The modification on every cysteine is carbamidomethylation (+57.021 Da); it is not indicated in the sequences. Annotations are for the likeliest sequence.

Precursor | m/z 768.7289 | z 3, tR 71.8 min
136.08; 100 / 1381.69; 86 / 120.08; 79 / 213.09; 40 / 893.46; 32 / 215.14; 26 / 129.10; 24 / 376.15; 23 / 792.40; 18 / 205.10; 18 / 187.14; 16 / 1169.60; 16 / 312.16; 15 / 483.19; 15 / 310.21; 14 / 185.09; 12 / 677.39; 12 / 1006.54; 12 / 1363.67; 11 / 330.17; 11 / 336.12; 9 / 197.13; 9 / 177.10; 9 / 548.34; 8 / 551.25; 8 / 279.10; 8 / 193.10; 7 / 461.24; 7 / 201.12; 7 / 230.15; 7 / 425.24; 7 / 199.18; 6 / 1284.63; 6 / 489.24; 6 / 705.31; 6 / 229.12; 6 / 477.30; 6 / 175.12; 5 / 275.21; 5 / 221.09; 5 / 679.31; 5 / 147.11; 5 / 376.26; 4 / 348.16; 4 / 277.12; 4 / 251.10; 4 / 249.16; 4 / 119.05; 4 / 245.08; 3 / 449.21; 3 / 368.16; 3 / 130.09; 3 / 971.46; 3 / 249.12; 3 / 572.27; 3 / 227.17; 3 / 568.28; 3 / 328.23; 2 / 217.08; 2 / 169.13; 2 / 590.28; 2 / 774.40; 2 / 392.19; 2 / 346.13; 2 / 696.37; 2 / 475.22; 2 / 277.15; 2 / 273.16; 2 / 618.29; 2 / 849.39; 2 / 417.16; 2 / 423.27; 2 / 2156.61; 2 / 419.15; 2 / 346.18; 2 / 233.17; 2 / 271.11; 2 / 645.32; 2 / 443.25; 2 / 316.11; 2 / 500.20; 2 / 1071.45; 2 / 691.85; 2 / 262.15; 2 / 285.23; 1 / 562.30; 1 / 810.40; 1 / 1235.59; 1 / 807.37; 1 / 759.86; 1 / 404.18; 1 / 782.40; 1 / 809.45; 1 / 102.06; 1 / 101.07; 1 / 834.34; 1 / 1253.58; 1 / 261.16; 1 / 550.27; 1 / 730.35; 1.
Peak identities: {"147.11": "y1 +K", "275.21": "y2 +K", "376.26": "y3 +T", "477.30": "y4 +T", "548.34": "y5 +A", "677.39": "y6 +E", "792.40": "y7 +D", "893.46": "y8 +T", "1006.54": "y9 +L", "1169.60": "y10 +Y", "1284.63": "y11 +D", "1381.69": "y12 +P", "205.10": "b2 +FG", "368.16": "b3 +Y", "483.19": "b4 +D", "810.40": "b7 +LTL", "129.10": "y1-H2O", "130.09": "y1-NH3", "230.15": "y4-H2O^2+", "774.40": "y7-H2O", "1363.67": "y12-H2O", "679.31": "b6-H2O", "177.10": "a2", "782.40": "a7", "185.09": "internal PD-CO", "187.14": "internal LT-CO", "193.10": "internal GY-CO", "197.13": "internal LT-H2O", "199.18": "internal LI-CO", "201.12": "internal DL-CO", "213.09": "internal PD", "215.14": "internal LT", "217.08": "internal TD", "221.09": "internal GY", "227.17": "internal LI", "229.12": "internal DL", "245.08": "internal DE", "249.16": "internal YL-CO", "251.10": "internal YD-CO", "277.15": "internal YL", "279.10": "internal YD", "310.21": "internal LTL-H2O", "312.16": "internal DLT-H2O", "316.11": "internal DEA", "328.23": "internal LTL", "330.17": "internal DLT", "336.12": "internal GYD", "346.13": "internal TDE", "376.15": "internal PDY", "417.16": "internal TDEA", "449.21": "internal GYDL", "489.24": "internal IPDY", "590.28": "internal PDYLT", "705.31": "internal PDYLTD", "102.06": "immonium E", "120.08": "immonium F", "136.08": "immonium Y"}
Best match: FGYDLTLIPDYLTDEATTKK
Est. probability: 99%
Formula: C106H162N22O35
Calculated monoisotopic mass: 2303.1573 Da
Share of listed intensity explained: 88%
Bonds covered: 16 of 19
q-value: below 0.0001
Source protein: 4-phosphoerythronate dehydrogenase (pdxB, A0A0B7GX89)
Measured neutral mass: 2303.165 Da
Residues the ladder does not order: F1-G2, L5-L7

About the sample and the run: Recorded for this sample: material: cell pellet. Protein cleavage by trypsin. Spectra from Q Exactive.